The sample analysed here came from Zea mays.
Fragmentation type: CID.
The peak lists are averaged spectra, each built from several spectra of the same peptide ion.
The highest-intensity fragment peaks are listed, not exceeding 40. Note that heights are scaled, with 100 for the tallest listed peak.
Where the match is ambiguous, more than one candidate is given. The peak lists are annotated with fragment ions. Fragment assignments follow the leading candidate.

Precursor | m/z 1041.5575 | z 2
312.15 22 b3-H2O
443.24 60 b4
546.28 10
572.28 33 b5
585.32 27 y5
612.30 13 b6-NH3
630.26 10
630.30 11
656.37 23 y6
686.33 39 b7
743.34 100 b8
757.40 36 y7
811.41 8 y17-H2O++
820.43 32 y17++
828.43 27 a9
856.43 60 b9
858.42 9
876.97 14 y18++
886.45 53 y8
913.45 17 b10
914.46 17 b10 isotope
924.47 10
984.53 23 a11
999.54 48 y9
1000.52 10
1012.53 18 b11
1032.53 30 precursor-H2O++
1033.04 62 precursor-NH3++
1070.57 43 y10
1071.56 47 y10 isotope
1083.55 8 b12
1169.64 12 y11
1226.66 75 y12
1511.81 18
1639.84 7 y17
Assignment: N[Deamidated]TLIEGGGIGVAIETATSHIK
P(correct): 0.99
PTMs: deamidation on N1 | Formula: C90H152N24O32 | Calculated mass: 2081.1004 Da | Intensity explained: 92% | Residues the ladder does not order: N1-L3, T17-K21